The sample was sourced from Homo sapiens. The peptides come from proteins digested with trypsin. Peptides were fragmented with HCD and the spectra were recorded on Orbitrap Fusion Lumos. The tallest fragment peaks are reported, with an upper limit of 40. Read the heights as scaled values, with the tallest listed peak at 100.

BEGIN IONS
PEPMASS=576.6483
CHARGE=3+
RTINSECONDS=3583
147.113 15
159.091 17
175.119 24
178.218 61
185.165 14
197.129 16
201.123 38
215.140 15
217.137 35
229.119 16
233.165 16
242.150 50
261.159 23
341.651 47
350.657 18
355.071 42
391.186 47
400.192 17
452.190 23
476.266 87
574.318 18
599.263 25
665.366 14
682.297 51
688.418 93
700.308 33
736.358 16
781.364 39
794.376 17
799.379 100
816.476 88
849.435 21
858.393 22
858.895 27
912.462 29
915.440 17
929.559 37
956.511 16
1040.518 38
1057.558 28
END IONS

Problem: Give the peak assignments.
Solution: 799.379 b7, 688.418 y6, 816.476 y7, 476.266 y4, 682.297 b6-H2O, 242.150 int IQ, 391.186 b7-H2O²⁺, 341.651 b6-H2O²⁺, 781.364 b7-H2O, 1040.518 b9, 201.123 int TV, 929.559 y8, 700.308 b6, 912.462 b8, 599.263 b5, 175.119 y1, 452.190 b4, 350.657 b6²⁺, 400.192 b7²⁺

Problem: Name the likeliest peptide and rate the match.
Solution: HDAQFTVIQLVGMLR
Match confidence: firm
Next best: none found

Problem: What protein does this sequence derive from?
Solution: Ephrin type-A receptor 3 (EPHA3, P29320), residues 714 to 728.